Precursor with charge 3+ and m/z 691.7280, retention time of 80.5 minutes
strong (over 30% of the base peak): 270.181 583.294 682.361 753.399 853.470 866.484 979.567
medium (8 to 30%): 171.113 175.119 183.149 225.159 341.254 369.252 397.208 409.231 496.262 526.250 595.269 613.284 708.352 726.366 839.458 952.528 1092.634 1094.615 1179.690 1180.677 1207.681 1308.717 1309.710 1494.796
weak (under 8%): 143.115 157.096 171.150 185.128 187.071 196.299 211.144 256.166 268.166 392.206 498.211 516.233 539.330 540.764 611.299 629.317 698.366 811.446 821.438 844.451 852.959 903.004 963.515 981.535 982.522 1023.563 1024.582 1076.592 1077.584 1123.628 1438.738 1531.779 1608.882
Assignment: LGVVPIGEESILIAVSSPHR
Probability: 99%
Alternatives: none close
Chemical formula: C93H157N25O28
Mass error: -0.4 ppm
Backbone bonds with an ion: 15 of 19
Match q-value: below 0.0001
Protein match: Molybdopterin synthase catalytic subunit (cnxH, A0A8S8ZLD8)
Protein positions: 132-151
Organism: Sordaria macrospora
Measured neutral mass: 2072.162 Da
Residues the ladder does not order: L1-G2, P5-I6, G7-E8, P18-H19
What each peak is:
175.119  y1
409.231  y3
496.262  y4
583.294  y5
682.361  y6
753.399  y7
866.484  y8
979.567  y9
1092.634  y10
1179.690  y11
1308.717  y12
1494.796  y14
852.959  y16++
171.113  b2
270.181  b3
369.252  b4
981.535  b10
1094.615  b11
1207.681  b12
392.206  y3-NH3
844.451  y16-NH3++
963.515  b10-H2O
1076.592  b11-H2O
341.254  a4
157.096  int. GV
183.149  int. PI-CO
185.128  int. IA
187.071  int. GE
211.144  int. PI
256.166  int. GVV
268.166  int. PIG
397.208  int. PIGE
526.250  int. PIGEE
613.284  int. PIGEES
1309.710  y12 isotope

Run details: The biological source of the sample is Sordaria macrospora. Proteins were proteolysed with trypsin.